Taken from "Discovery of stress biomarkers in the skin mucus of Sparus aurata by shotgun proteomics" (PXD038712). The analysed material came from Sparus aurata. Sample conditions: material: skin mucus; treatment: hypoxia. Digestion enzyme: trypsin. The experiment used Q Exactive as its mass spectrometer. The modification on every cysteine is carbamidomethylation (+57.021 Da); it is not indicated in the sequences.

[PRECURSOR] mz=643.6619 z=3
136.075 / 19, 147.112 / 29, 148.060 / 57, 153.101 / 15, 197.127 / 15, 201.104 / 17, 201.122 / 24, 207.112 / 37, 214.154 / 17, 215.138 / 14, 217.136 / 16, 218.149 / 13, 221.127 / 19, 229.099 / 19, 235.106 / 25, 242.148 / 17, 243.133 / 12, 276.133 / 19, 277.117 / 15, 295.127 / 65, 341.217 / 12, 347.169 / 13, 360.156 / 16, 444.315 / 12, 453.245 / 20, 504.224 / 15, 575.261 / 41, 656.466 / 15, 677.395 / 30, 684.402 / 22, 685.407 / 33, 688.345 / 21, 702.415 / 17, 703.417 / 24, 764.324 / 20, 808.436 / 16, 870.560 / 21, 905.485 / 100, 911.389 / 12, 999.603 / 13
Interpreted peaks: 147.112 is y1 +K, 218.149 is y2 +A, 677.395 is y6, 808.436 is y7 +M, 905.485 is y8 +P, 453.245 is y8^2+, 360.156 is b3 +MLD, 764.324 is b6 +FEQ, 911.389 is b7 +F, 201.122 is y2-NH3, 217.136 is a2, 347.169 is internal-FQA, 504.224 is internal-PMFQ, 575.261 is internal-PMFQA, 688.345 is internal-PMFQAI
Sequence: MLDFEQFLPMFQAIAK (prob. 0.99)
PTMs: none | Chemical formula: C91H137N19O23S2 | Precursor mass error: +3.2 ppm | Taxon: Sparus aurata | Observed mass: 1927.964 Da | Order taken from the database: M1-D3, F4-Q6, F11-I14